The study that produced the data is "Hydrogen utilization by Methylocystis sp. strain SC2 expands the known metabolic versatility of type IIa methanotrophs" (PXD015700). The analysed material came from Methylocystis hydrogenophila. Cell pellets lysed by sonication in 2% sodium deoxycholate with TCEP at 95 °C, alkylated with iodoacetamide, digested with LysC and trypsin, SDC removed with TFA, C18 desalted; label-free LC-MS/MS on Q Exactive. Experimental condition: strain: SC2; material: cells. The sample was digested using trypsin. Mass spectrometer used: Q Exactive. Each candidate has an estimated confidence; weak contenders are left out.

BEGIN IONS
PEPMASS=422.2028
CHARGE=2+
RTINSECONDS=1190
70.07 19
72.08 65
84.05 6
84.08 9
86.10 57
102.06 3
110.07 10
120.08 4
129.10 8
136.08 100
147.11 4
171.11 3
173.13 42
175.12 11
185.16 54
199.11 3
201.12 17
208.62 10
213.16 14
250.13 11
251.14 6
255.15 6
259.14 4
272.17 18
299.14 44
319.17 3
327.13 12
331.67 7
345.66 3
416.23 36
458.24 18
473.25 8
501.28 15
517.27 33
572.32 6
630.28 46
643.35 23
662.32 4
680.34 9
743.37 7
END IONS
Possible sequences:
  YYTPSGR (firm, 99%)
Mods: none; Chemical formula: C38H54N10O12; Matched intensity: 41%; Backbone bonds with an ion: 5 of 6; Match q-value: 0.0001; Order not shown by the fragments: S5-G6
Explained peaks:
ion	m/z
y1	175.12
y3	319.17
y4	416.23
y4²⁺	208.62
y5	517.27
y5²⁺	259.14
y6	680.34
b2	327.13
y5-H2O²⁺	250.13
y6-H2O	662.32
y6-H2O²⁺	331.67
a2	299.14
internal TP-CO	171.11
internal TP	199.11
immonium P	70.07
immonium Y	136.08